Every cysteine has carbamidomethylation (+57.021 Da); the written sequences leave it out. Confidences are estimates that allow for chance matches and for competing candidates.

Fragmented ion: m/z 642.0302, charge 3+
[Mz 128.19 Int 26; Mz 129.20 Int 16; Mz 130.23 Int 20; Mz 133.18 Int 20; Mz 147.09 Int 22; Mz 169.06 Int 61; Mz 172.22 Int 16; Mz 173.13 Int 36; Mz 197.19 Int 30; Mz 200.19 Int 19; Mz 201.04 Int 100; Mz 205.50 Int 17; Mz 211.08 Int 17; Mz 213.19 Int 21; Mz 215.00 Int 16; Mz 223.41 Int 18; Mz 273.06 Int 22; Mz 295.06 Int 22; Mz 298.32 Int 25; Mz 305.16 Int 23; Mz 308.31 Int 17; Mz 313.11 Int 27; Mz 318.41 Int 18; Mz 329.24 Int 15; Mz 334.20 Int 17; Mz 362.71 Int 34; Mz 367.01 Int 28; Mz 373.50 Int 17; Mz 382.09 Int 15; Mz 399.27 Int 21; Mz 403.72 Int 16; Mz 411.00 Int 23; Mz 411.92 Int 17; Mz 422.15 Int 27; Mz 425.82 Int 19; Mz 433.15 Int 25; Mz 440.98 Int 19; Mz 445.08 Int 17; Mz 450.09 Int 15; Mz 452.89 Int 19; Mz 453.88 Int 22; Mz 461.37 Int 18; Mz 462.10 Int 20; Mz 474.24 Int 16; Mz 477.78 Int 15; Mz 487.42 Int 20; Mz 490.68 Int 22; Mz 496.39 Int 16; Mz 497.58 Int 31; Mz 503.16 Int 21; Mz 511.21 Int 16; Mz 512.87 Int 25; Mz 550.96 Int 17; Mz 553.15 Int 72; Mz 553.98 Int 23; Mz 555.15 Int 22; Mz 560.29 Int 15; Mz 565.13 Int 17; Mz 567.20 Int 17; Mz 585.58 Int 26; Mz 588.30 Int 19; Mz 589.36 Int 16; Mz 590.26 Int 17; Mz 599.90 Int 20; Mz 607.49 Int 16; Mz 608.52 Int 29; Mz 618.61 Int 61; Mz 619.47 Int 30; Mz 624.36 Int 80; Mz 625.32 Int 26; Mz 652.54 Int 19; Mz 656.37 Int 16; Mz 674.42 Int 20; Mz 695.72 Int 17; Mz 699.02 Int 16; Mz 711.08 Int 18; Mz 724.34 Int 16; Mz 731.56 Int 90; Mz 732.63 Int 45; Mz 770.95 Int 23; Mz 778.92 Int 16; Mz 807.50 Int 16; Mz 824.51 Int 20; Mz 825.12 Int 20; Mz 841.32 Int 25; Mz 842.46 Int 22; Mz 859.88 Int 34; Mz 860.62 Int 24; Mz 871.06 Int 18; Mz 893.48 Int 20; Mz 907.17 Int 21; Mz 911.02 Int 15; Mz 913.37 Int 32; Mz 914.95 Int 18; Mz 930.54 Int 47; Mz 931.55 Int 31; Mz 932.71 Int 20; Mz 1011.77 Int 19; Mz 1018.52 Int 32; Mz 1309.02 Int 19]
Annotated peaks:
147.09	y1+
618.61	y6+
731.56	y7+
859.88	y8+
930.54	y9+
550.96	y11++
913.37	y19++
201.04	b2+
298.32	b3+
824.51	b9+
130.23	y1-NH3+
173.13	a2+
619.47	y6+ M+1
732.63	y7+ M+1
931.55	y9+ M+1
Sequences that fit:
1. VTPAEIAAAVAAQIEASALK	99%
Elemental formula: C85H146N22O28 | Measured neutral mass: 1923.069 Da

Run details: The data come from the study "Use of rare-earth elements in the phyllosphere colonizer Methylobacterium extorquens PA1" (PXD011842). Source species: Methylorubrum extorquens PA1. Conditions of this sample: strain: PA1; material: bacterial cells. Proteins were proteolysed with trypsin. The measurements used Orbitrap Fusion as the mass spectrometer and HCD for fragmentation. Fragment tolerance: 0.5 m/z.